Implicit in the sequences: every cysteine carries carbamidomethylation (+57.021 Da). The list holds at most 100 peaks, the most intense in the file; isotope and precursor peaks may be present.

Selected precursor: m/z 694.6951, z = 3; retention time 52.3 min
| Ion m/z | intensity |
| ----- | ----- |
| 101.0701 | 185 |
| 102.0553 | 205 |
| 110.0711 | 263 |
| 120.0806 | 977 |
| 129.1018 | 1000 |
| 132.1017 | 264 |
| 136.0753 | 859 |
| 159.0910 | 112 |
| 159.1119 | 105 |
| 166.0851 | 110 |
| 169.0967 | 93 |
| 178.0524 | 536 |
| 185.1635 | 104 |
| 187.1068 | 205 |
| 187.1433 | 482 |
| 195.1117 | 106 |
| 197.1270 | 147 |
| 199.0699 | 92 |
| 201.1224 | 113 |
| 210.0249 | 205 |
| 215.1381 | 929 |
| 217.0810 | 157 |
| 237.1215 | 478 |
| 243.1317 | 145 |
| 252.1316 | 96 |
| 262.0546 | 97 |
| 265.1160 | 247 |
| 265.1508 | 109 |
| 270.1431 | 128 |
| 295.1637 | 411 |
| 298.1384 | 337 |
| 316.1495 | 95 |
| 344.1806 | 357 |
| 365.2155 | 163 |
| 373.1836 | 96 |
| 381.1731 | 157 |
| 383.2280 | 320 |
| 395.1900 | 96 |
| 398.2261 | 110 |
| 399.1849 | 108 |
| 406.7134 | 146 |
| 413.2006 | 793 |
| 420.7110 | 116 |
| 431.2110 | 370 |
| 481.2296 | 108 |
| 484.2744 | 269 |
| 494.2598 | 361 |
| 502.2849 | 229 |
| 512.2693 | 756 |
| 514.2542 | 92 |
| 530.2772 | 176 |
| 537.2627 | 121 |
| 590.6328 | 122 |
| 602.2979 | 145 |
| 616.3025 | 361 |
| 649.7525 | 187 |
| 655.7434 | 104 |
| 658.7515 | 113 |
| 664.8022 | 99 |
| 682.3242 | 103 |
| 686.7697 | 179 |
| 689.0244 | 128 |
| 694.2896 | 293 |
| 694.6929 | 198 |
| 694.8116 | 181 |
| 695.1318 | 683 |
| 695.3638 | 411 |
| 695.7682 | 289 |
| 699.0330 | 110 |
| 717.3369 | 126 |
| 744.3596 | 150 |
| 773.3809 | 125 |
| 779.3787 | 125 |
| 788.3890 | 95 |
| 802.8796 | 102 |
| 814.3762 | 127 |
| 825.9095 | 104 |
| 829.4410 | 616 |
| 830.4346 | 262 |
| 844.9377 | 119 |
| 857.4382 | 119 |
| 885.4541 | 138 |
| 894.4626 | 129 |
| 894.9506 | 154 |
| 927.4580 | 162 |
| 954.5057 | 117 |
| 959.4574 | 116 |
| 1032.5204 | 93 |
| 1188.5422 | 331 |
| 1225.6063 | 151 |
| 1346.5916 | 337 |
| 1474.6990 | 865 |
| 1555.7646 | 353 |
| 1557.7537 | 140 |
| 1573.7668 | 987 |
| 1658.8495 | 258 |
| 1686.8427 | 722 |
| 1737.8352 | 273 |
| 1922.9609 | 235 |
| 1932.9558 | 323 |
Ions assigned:
mz,ion
101.0701,imm Q
102.0553,imm E
132.1017,y1
136.0753,imm Y
295.1637,y2
373.1836,b3
420.7110,b7-NH3(2+)
537.2627,b9(2+)
616.3025,b5
664.8022,b12-H2O(2+)
689.0244,precursor-NH3(3+)
694.6929,precursor(3+)
744.3596,b6
857.4382,b7
885.4541,b16-H2O(2+)
894.4626,b16(2+)
927.4580,b8-NH3
1188.5422,b10
1225.6063,y11
1346.5916,b12
1474.6990,b13
1555.7646,b14-H2O
1573.7668,b14
1686.8427,b15
1932.9558,b17-H2O
Match: RESKDQLSEDASKVITYL
Match confidence: 99%
Modified residues: none; Theoretical neutral mass: 2081.0641 Da; Share of listed intensity explained: 30%; Bond coverage: 12 of 17; Neutral mass: 2081.063 Da

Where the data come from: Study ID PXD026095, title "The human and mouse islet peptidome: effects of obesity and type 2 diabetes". The study's record names Homo sapiens and Mus musculus. Protease treatment was omitted before the peptides were measured. Run on Q Exactive.